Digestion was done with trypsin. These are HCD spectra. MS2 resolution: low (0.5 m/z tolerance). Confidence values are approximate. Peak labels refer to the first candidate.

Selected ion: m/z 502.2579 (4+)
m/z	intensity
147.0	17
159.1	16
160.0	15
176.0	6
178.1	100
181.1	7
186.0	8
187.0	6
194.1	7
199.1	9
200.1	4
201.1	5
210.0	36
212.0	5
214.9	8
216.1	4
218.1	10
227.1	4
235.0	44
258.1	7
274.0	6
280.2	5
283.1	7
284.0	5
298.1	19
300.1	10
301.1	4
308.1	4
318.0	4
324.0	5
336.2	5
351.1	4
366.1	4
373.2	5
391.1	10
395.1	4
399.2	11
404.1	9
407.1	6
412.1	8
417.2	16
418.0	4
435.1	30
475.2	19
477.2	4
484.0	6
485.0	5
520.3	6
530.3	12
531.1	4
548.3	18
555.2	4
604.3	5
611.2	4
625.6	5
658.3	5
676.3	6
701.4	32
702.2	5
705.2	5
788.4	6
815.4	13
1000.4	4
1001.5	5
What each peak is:
m/z 147.0: y1 +K
m/z 218.1: y2 +A
m/z 404.1: y3 +W
m/z 475.2: y4 +A
m/z 604.3: y5 +E
m/z 701.4: y6 +P
m/z 351.1: y6^2+
m/z 815.4: y7 +N
m/z 1000.4: y9 +GK
m/z 235.0: b2 +HP
m/z 336.2: b3 +T
m/z 435.1: b4 +V
m/z 548.3: b5 +L
m/z 676.3: b6 +Q
m/z 201.1: y2-NH3
m/z 417.2: b4-H2O
m/z 530.3: b5-H2O
m/z 658.3: b6-H2O
m/z 308.1: a3
m/z 520.3: a5
m/z 159.1: imm. W
m/z 702.2: y6 isotope
Putative peptide: HPTVLQNTDGKNPEAWAK [99%]
Modifications: none | Molecular formula: C88H136N26O28 | Calculated monoisotopic mass: 2005.0017 Da | Intensity explained: 42% | Bond coverage: 13 of 17 | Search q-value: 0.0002 | Observed mass: 2005.002 Da